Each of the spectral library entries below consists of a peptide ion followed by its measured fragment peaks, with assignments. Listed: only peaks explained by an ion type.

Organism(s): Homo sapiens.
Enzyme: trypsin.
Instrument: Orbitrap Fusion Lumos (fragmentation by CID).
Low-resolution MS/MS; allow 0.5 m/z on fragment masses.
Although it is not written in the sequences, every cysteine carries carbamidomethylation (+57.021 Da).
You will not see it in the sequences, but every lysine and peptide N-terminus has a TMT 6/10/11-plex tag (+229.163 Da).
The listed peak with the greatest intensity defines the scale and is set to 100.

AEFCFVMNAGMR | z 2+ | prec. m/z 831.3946
430.27 [48%] [b2];
679.37 [31%] [y6];
737.47 [35%] [b4];
778.34 [29%] [y7];
822.68 [88%] [p-H2O²⁺];
884.51 [64%] [b5];
925.57 [35%] [y8];
983.63 [86%] [b6];
1085.60 [69%] [y9];
1114.60 [51%] [b7];
1228.65 [38%] [b8];
1232.61 [100%] [y10];
1299.69 [36%] [b9];
1356.73 [26%] [b10];
1361.65 [58%] [y11];
1487.76 [26%] [b11]
Match confidence: 99%

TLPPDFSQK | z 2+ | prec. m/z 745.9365
303.27 [5%] [a1];
331.26 [20%] [b1];
376.32 [9%] [y1];
416.37 [10%] [a2];
426.35 [7%] [b2-H2O];
444.38 [43%] [b2];
524.37 [20%] [y7²⁺ or b3-NH3];
591.44 [5%] [y3];
737.00 [20%] [p-H2O²⁺];
738.50 [28%] [y4];
753.50 [14%] [b5];
853.57 [5%] [y5];
950.64 [13%] [y6];
1047.68 [100%] [y7];
1048.72 [5%] [y7 13C];
1115.68 [5%] [b8];
1160.77 [14%] [y8]
Match confidence: 99%